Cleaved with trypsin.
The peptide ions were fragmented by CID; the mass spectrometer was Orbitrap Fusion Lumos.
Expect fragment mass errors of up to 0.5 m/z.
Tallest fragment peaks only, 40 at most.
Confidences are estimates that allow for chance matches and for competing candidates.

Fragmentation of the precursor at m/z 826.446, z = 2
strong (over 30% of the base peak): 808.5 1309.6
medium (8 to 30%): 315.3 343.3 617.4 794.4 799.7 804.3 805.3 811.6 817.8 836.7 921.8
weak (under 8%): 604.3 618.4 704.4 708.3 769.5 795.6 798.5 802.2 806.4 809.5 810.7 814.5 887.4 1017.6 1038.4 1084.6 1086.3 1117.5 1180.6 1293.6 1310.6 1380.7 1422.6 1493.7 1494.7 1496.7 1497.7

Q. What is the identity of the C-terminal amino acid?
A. Arginine, R.

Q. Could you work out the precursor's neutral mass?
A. With 1.00728 as the proton mass, (m/z − 1.00728) × 2 = 1650.877 Da.

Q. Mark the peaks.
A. 798.5: y6+; 1309.6: y10+; 343.3: b1+ +[TMT6plex]-L; 1017.6: b6+; 1180.6: b7+ +Y; 1293.6: b8+ +I; 1380.7: b9+ +S; 617.4: y5-H2O+; 315.3: a1+; 1310.6: y10+ 13C

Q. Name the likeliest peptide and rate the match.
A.
- [TMT6plex]-LPNNWYYISPR - 99%